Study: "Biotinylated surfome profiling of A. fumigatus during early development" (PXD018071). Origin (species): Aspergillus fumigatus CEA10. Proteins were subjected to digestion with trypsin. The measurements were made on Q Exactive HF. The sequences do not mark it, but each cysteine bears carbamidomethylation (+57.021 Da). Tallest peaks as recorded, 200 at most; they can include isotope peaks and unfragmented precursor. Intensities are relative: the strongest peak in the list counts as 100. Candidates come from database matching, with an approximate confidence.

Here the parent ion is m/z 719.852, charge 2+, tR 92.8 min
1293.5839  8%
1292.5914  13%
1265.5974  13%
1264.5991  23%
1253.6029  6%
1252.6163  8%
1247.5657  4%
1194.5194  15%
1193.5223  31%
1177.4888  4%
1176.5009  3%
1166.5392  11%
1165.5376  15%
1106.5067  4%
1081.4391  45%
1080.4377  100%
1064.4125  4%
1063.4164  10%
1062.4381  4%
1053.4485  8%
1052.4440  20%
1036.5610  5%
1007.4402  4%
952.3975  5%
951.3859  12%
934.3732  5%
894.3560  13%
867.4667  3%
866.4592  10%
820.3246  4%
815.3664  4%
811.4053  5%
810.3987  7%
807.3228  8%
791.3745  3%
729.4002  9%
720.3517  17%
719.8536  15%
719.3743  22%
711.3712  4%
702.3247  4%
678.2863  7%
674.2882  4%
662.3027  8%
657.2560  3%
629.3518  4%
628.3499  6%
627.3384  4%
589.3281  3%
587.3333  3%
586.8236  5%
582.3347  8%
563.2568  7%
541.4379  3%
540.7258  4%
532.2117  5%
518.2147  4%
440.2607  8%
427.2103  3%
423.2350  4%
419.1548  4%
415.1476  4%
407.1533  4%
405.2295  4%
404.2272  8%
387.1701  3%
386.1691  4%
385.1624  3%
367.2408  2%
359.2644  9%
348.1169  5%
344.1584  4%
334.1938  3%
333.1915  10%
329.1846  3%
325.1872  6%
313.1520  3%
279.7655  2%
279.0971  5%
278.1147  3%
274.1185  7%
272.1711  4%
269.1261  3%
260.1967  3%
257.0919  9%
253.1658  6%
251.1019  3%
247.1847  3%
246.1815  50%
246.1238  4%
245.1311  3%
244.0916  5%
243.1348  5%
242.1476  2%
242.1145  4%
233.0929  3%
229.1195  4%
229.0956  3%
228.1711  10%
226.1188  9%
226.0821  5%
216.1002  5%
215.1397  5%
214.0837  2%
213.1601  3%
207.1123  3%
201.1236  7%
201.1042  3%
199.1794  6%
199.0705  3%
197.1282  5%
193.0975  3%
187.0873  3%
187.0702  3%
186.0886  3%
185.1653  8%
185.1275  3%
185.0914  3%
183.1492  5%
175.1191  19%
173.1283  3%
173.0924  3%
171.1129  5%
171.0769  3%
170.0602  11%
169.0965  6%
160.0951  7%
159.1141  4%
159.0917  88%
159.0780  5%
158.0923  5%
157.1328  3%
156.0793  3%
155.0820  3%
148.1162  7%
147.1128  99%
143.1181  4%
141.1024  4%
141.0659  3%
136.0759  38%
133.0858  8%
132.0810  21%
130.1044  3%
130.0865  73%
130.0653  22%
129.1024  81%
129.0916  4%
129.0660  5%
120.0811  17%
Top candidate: WSEDRYNEIVK
Confidence: secure
Competing matches: none
Formula: C64H95N17O21
Calculated mass: 1437.6888 Da
Intensity explained: 60%
Backbone bonds with an ion: 6 of 10
Neutral mass: 1437.689 Da
Peak labels: 129.1024 [y1-H2O], 130.0865 [y1-NH3], 130.1044 [y1-H2O M+1], 136.0759 [Y immonium], 147.1128 [y1], 148.1162 [y1 M+1], 159.0917 [W immonium], 160.0951 [W immonium M+1], 185.1653 [internal-IV-CO], 213.1601 [internal-IV], 215.1397 [internal-EI-CO], 226.0821 [internal-NE-H2O], 228.1711 [y2-H2O], 243.1348 [internal-EI], 244.0916 [internal-NE], 246.1238 [a2], 246.1815 [y2], 247.1847 [y2 M+1], 274.1185 [b2], 278.1147 [internal-YN], 359.2644 [y3], 407.1533 [internal-YNE], 532.2117 [b8-NH3(2+)], 540.7258 [b8(2+)], 563.2568 [internal-RYNE], 657.2560 [b5-NH3], 674.2882 [b5], 719.8536 [precursor(2+)], 720.3517 [precursor(2+) M+1], 820.3246 [b6-NH3], 934.3732 [b7-NH3], 1052.4440 [a8], 1053.4485 [a8 M+1], 1063.4164 [b8-NH3], 1064.4125 [b8-NH3 M+1], 1080.4377 [b8], 1081.4391 [b8 M+1], 1176.5009 [b9-NH3], 1193.5223 [b9], 1194.5194 [b9 M+1], 1252.6163 [y10], 1264.5991 [a10], 1265.5974 [a10 M+1], 1292.5914 [b10], 1293.5839 [b10 M+1]